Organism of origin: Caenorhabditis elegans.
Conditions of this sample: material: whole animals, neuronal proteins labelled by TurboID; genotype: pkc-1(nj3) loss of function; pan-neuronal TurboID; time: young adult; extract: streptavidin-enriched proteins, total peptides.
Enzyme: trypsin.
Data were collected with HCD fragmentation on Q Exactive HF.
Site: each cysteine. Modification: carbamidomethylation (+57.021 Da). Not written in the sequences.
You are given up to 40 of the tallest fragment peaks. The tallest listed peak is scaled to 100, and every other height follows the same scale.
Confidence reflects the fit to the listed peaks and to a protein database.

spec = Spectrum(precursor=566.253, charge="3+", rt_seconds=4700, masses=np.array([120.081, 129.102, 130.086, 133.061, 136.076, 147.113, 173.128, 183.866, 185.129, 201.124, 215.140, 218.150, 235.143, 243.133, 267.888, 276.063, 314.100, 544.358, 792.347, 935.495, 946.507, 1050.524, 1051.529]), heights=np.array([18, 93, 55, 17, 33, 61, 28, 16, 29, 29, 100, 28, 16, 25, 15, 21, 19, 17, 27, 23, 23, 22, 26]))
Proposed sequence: IEDCEDFEDRVAAK, 99%
Elemental formula: C70H109N19O28S
Calculated mass: 1695.7410 Da
Share of listed intensity explained: 70%
Backbone bonds with an ion: 6 of 13
From protein: Fatty acid synthase (fasn-1, P91871)
Measured neutral mass: 1695.737 Da
Peak assignments: 215.14 a2; 129.10 y1-18; 147.11 y1; 130.09 y1-17; 201.12 y2-17; 218.15 y2; 1051.53 y9+i; 243.13 b2; 935.50 y8; 1050.52 y9; 276.06 DC internal; 120.08 immonium F; 544.36 y5